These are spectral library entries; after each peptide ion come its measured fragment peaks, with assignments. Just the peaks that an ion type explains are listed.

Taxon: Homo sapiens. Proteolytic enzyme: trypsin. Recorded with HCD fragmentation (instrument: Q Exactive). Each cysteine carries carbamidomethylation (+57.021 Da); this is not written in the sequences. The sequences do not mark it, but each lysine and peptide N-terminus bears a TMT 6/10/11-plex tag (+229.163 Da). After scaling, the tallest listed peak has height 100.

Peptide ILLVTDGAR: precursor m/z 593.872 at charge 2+
158.092 14 y(1)-NH3
175.119 40 y(1)
199.180 3 int(LL-CO)
217.082 1 int(TD)
227.175 6 int(LL)
229.129 4 y(2)-NH3
230.170 78 whole tag
274.103 4 int(TDG)
286.150 9 y(3)-NH3
303.177 100 y(3)
315.259 26 a(1)
343.254 43 b(1)
345.139 2 int(TDGA)
401.177 3 y(4)-NH3
428.344 3 a(2)
456.338 38 b(2)
502.226 3 y(5)-NH3
519.252 3 y(5)
541.428 4 a(3)
569.422 42 b(3)
584.867 3 prec-H2O++
618.318 7 y(6)
668.490 16 b(4)
731.403 11 y(7)
769.538 5 b(5)
844.489 19 y(8)
884.566 18 b(6)
941.584 7 b(7)
Estimated confidence: confident, 99%

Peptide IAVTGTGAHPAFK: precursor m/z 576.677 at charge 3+
120.081 5 imm. F
141.102 8 int(PA-CO)
169.097 8 int(PA)
230.170 66 whole tag
235.119 4 int(HP)
315.259 10 a(1)
343.254 18 b(1)
346.220 7 y(4)++
376.275 41 y(1)
386.296 3 a(2)
414.291 28 b(2)
485.364 4 a(3)
513.360 28 b(3)
519.300 3 b(9)++
523.344 42 y(2)
594.381 34 y(3)
614.407 15 b(4)
671.429 12 b(5)
691.434 100 y(4)
744.479 4 a(6)
772.476 13 b(6)
811.487 8 b(7)-H2O
828.495 5 y(5)
829.498 47 b(7)
872.540 14 a(8)
900.535 39 b(8)
Estimated confidence: confident, 99%

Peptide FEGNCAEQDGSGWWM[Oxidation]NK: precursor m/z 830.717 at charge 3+
133.043 9 imm. C(cam)
159.092 86 imm. W
201.087 4 int(AE)
230.170 100 whole tag
244.092 8 int(QD)
349.244 4 a(1)
376.276 40 y(1)
377.238 19 b(1)
473.292 28 y(2)-NH3
490.319 45 y(2)
506.281 30 b(2)
545.293 8 b(3)-H2O
563.303 19 b(3)
573.356 27 y(3)-CH4SO
649.350 13 a(4)
677.346 52 b(4)
759.435 42 y(4)-CH4SO
809.382 23 a(5)
837.375 48 b(5)
880.419 14 a(6)
908.412 50 b(6)
945.513 10 y(5)-CH4SO
1002.536 10 y(6)-CH4SO
1037.458 48 b(7)
1089.570 4 y(7)-CH4SO
1146.586 9 y(8)-CH4SO
1165.517 12 b(8)
1263.518 4 b(9)-NH3
1280.540 17 b(9)
1424.600 8 b(11)
1463.604 4 b(12)-H2O
1464.596 8 b(12)-NH3
1481.614 14 b(12)
Estimated confidence: fairly confident, 90%